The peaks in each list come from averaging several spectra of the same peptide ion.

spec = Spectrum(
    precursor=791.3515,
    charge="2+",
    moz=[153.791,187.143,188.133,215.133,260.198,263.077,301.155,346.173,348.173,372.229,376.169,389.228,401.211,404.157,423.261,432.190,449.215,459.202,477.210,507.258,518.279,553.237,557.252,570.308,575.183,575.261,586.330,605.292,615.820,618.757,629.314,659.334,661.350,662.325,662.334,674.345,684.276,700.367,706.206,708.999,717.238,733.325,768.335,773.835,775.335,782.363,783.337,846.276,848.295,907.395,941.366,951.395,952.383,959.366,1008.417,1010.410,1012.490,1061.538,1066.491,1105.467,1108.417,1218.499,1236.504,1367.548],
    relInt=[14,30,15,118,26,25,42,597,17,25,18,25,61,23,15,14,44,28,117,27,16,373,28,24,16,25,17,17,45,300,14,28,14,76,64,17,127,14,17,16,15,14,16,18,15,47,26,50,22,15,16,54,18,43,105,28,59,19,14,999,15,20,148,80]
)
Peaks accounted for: 1105.467 -> y10, 346.173 -> b3, 553.237 -> y10^2, 618.757 -> y11^2, 1236.504 -> y11, 684.276 -> y12^2, 215.133 -> b2, 477.210 -> b4, 1008.417 -> y9, 1367.548 -> y12, 662.334 -> y6, 951.395 -> y8, 449.215 -> a4, 959.366 -> b9-18, 187.143 -> a2, 459.202 -> b4-18, 260.198 -> y2, 389.228 -> y3, 1218.499 -> y11-18, 952.383 -> y8+i, 376.169 -> int. LMM, 605.292 -> y5, 518.279 -> y4
Sequences that fit:
1) TLMMPGC(cam)EGSEEIK, probability 0.99
Monoisotopic mass: 1580.6885 Da; Matched intensity: 77%; Backbone bonds with an ion: 10 of 13

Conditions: Species sampled: Zea mays. Precursor fragmentation: CID.